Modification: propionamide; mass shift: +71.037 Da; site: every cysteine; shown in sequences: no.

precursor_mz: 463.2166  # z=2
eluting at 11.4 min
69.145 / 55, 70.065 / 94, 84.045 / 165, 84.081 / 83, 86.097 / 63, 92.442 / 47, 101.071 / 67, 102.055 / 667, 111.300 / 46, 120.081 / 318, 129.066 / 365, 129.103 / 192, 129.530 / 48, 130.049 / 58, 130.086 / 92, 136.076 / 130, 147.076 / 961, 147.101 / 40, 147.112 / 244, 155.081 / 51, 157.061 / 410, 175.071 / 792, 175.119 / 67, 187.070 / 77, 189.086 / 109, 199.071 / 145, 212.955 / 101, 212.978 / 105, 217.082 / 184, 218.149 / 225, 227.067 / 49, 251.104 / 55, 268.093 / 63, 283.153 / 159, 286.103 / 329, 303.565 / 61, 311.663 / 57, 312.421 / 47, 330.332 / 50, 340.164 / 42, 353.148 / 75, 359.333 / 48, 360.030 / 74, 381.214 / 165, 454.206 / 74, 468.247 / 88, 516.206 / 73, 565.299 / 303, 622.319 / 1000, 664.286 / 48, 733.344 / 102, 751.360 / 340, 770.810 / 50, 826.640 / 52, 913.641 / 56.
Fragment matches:
m/z 147.11: y1
m/z 218.15: y2
m/z 381.21: y3
m/z 468.25: y4
m/z 565.30: y5
m/z 283.15: y5^2
m/z 622.32: y6
m/z 311.66: y6^2
m/z 751.36: y7
m/z 175.07: b2
m/z 129.10: y1-H2O
m/z 130.09: y1-NH3
m/z 157.06: b2-H2O
m/z 286.10: b3-H2O
m/z 147.08: a2
m/z 454.21: p-H2O^2
m/z 155.08: int GP
m/z 187.07: int EG
m/z 189.09: int SE-CO
m/z 199.07: int SE-H2O
m/z 217.08: int SE
m/z 251.10: int SY
m/z 70.07: immonium P
m/z 84.05: immonium E-H2O
m/z 84.08: immonium K-NH3
m/z 102.06: immonium E
m/z 136.08: immonium Y
Top hit: SSEGPSYAK (0.99)
Elemental formula: C39H60N10O16; Mass error: -0.2 ppm; Cleavages seen: 7 of 8; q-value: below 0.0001; Source protein: Mitochondrial import inner membrane translocase subunit TIM50 (TIMM50, Q3SZB3); Location: 58-66; Protein's organism: Bos taurus; Neutral mass: 924.419 Da; Stretches of unproven order: none

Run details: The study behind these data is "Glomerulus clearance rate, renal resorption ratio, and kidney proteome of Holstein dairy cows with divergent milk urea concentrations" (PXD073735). Species of origin: Bos taurus. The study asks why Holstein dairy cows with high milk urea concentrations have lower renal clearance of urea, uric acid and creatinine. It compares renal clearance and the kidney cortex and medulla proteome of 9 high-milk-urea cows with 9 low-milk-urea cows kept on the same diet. Experimental condition: strain: German Holstein; material: kidney cortex and medulla; medium: total mixed ration, 15% crude protein. Digestion enzyme: trypsin. The mass spectrometer was Q Exactive HF.